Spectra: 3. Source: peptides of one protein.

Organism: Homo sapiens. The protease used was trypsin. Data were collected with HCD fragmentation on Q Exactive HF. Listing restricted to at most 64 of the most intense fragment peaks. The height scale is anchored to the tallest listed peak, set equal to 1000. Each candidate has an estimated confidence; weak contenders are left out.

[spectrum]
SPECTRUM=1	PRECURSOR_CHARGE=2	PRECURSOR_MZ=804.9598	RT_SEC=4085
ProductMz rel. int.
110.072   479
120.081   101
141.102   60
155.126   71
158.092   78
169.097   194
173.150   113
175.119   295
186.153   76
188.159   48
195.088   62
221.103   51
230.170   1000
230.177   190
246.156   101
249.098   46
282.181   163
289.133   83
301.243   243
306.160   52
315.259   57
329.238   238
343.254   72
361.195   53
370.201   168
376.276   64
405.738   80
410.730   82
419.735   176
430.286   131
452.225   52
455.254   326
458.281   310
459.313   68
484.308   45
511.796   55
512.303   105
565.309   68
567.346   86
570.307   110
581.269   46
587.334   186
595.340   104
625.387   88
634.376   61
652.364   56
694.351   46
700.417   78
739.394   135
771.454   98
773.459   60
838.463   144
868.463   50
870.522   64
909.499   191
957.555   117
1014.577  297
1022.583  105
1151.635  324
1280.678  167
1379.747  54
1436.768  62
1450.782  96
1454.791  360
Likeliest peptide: (+229.16)-VEHGSVALPAIMR [secure, 99%]
Interpreted peaks:
175.119 → y1
306.160 → y2
587.334 → y5
700.417 → y6
771.454 → y7
870.522 → y8
957.555 → y9
1014.577 → y10
1151.635 → y11
1280.678 → y12
329.238 → b1
458.281 → b2
595.340 → b3
652.364 → b4
739.394 → b5
838.463 → b6
419.735 → b6(2+)
909.499 → b7
455.254 → b7(2+)
1022.583 → b8
511.796 → b8(2+)
158.092 → y1-17
289.133 → y2-17
570.307 → y5-17
410.730 → b6-18(2+)
301.243 → a1
430.286 → a2
567.346 → a3
141.102 → internal-PA-28
169.097 → internal-PA
195.088 → internal-HG
282.181 → internal-ALP
110.072 → imm H
230.170 → cleaved tag

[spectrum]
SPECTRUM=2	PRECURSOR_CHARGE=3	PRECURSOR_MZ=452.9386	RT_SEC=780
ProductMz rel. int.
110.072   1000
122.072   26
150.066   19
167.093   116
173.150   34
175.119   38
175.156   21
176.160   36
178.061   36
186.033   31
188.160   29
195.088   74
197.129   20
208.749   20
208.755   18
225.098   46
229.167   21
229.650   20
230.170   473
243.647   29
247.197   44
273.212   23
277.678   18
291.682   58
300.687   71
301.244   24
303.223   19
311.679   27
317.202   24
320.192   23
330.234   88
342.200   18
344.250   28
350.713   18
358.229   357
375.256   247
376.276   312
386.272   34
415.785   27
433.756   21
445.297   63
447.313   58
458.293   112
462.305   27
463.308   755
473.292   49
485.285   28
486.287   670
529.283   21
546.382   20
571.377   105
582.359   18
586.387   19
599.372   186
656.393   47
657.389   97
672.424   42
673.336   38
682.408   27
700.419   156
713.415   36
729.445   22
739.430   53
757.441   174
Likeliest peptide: (+229.16)-QQLTGHSK(+229.16) [secure, 99%]
Interpreted peaks:
376.276 → y1
463.308 → y2
300.687 → y3(2+)
657.389 → y4
358.229 → b1
486.287 → b2
599.372 → b3
700.419 → b4
757.441 → b5
445.297 → y2-18
582.359 → y3-18
291.682 → y3-18(2+)
320.192 → y4-18(2+)
682.408 → b4-18
739.430 → b5-18
330.234 → a1
458.293 → a2
571.377 → a3
672.424 → a4
729.445 → a5
167.093 → internal-GH-28
195.088 → internal-GH
225.098 → internal-HS
110.072 → imm H
230.170 → cleaved tag

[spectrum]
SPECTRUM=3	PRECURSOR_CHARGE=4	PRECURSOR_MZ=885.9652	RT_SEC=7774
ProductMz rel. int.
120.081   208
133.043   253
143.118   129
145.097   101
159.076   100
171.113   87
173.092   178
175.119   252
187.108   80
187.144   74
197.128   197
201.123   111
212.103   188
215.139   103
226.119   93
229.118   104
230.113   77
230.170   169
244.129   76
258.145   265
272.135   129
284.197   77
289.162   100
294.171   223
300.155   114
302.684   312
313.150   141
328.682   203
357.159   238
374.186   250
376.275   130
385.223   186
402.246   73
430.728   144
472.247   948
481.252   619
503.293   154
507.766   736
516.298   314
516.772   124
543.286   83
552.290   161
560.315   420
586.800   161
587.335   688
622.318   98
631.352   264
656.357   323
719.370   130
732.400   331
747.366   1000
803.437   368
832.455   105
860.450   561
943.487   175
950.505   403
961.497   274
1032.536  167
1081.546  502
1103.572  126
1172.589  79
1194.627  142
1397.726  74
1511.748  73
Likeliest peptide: (+229.16)-GTQAC(+57.02)ITAASAVSGIIADLDTTIMFATAGTLNR [secure, 99%]
Interpreted peaks:
175.119 → y1
289.162 → y2
402.246 → y3
503.293 → y4
560.315 → y5
631.352 → y6
732.400 → y7
803.437 → y8
950.505 → y9
1081.546 → y10
1194.627 → y11
1511.748 → y14
1397.726 → y28(2+)
516.298 → b3
587.335 → b4
747.366 → b5
860.450 → b6
961.497 → b7
1032.536 → b8
1103.572 → b9
272.135 → y2-17
385.223 → y3-17
543.286 → y5-17
943.487 → b7-18
1172.589 → b10-18
719.370 → a5
832.455 → a6
143.118 → internal-AV-28
145.097 → internal-TA-28
159.076 → internal-AS
171.113 → internal-AV
173.092 → internal-TA
187.108 → internal-VS
187.144 → internal-IT-28
197.128 → internal-IT-18
201.123 → internal-DL-28
212.103 → internal-TQ-18
215.139 → internal-IT
226.119 → internal-TAA-18
229.118 → internal-DL
230.113 → internal-TQ
244.129 → internal-TAA
258.145 → internal-SAV
284.197 → internal-GII
300.155 → internal-IAD
120.081 → imm F
133.043 → imm C(cam)
230.170 → cleaved tag

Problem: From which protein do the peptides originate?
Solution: Talin-1 (TLN1, Q9Y490).